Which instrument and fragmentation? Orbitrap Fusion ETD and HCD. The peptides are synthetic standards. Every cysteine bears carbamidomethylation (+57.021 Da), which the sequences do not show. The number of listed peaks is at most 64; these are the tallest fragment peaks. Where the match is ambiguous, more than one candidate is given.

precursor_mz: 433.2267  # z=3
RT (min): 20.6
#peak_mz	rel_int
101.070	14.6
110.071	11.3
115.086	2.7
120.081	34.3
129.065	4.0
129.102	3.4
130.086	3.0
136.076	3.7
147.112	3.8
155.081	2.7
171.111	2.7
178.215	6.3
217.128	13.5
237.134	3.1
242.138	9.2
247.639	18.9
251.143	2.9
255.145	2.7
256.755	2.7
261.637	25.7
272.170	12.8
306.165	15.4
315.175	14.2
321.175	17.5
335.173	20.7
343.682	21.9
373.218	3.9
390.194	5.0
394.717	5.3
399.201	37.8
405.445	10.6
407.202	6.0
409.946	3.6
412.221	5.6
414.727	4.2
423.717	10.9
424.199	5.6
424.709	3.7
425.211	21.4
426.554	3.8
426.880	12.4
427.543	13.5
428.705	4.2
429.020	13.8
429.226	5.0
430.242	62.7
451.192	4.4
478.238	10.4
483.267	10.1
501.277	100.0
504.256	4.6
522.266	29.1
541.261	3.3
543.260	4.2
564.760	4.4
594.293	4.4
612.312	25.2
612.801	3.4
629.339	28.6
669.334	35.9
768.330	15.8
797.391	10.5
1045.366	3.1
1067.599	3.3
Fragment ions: 272.170: y2 | 373.218: y3 | 430.242: y4 | 501.277: y5 | 251.143: y5^2+ | 629.339: y6 | 315.175: y6^2+ | 237.134: b2 | 425.211: b4 | 522.266: b5 | 261.637: b5^2+ | 669.334: b6 | 335.173: b6^2+ | 797.391: b7 | 399.201: b7^2+ | 255.145: y2-NH3 | 483.267: y5-H2O | 242.138: y5-H2O^2+ | 612.312: y6-NH3 | 407.202: b4-H2O | 504.256: b5-H2O | 390.194: b7-H2O^2+ | 427.543: precursor-NH3^3+ | 129.065: int(AG) | 101.070: imm(Q) | 110.071: imm(H) | 120.081: imm(F)
Ranking:
1. VHSTPFQAGTPR [98%]
Chemical formula: C57H88N18O17
Calculated monoisotopic mass: 1296.6575 Da
Explained intensity: 68%
Backbone bonds with an ion: 8 of 11
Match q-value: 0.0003
Measured neutral mass: 1296.658 Da
Stretches of unproven order: V1-H2, S3-T4, P11-R12